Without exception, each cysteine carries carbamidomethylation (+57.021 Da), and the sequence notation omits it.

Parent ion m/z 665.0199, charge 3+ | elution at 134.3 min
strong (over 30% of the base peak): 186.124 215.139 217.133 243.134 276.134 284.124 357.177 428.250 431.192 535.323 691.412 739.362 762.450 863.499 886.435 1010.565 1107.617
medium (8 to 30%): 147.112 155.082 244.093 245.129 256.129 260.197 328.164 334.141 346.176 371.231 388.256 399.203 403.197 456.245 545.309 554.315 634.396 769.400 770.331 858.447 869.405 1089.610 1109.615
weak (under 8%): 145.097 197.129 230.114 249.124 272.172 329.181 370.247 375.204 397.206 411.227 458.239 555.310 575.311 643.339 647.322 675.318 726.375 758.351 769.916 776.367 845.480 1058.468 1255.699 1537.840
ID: LENVPGEFPFTAGVFQLK (99%)
Modified residues: none | Elemental formula: C95H141N21O26 | Monoisotopic mass: 1992.0357 Da | Intensity explained: 86% | Backbone bonds with an ion: 14 of 17 | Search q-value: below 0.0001 | Protein match: Fused isobutyryl-CoA mutase (icmF, Q6MLZ8) | Position in protein: 554-571 | Protein's organism: Bdellovibrio bacteriovorus | Order taken from the database: L1-E2, P5-E7
Fragment annotation:
y(1) 147.112
int(PG) 155.082
int(VP) 197.129
a(2) 215.139
int(FP-CO) 217.133
int(TAG) 230.114
b(2) 243.134
int(EN) 244.093
int(FP) 245.129
int(FT) 249.124
y(2) 260.197
int(FQ) 276.134
int(PGE) 284.124
int(PFT-H2O) 328.164
a(3) 329.181
int(GEF) 334.141
int(PFT) 346.176
b(3) 357.177
y(3)-H2O 370.247
y(3)-NH3 371.231
int(VFQ) 375.204
y(3) 388.256
a(4) 428.250
int(PGEF) 431.192
b(4) 456.245
y(4) 535.323
y(10)-H2O^2+ 545.309
y(10)^2+ 554.315
y(5) 634.396
int(PGEFPF) 675.318
y(6) 691.412
b(7) 739.362
y(7) 762.450
y(14)^2+ 769.400
y(8)-H2O 845.480
y(8) 863.499
b(8)-NH3 869.405
b(8) 886.435
y(9) 1010.565
y(10)-H2O 1089.610
y(10) 1107.617

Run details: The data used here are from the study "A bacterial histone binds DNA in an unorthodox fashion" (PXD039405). Recorded for this sample: organism: Bdellovibrio bacteriovorus; material: cells; extract: whole cell extract; method: Q Exactive, HCD, 120 min gradient. enzyme=trypsin. Method used for fragmentation: HCD.